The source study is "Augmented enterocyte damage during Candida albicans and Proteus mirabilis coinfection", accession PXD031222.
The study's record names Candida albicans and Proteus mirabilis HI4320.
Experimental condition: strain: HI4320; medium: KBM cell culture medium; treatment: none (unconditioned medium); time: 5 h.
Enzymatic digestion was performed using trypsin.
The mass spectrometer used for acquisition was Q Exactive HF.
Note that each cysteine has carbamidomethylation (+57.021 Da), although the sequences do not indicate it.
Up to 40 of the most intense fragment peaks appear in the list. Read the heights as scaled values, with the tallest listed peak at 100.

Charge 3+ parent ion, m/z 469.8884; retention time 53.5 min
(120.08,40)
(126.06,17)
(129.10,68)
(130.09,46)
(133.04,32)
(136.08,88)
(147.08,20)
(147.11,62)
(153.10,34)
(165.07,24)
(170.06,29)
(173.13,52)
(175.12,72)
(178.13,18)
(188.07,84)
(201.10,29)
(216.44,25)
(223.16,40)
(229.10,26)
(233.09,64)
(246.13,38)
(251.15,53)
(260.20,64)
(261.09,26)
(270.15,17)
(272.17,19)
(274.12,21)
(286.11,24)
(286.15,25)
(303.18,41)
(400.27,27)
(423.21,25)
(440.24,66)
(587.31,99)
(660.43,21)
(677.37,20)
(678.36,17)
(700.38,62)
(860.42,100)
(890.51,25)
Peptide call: MESSICLFHQR (99%)
Molecular formula: C59H94N18O18S2; Mass error: -0.1 ppm; Explained intensity: 34%; Cleavages seen: 6 of 10; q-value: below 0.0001
Ions assigned:
y6 860.42
y4 587.31
y1 175.12
y3 440.24
a2 233.09
y2 303.18
imm F 120.08
imm C(cam) 133.04
b2 261.09
y3-NH3 423.21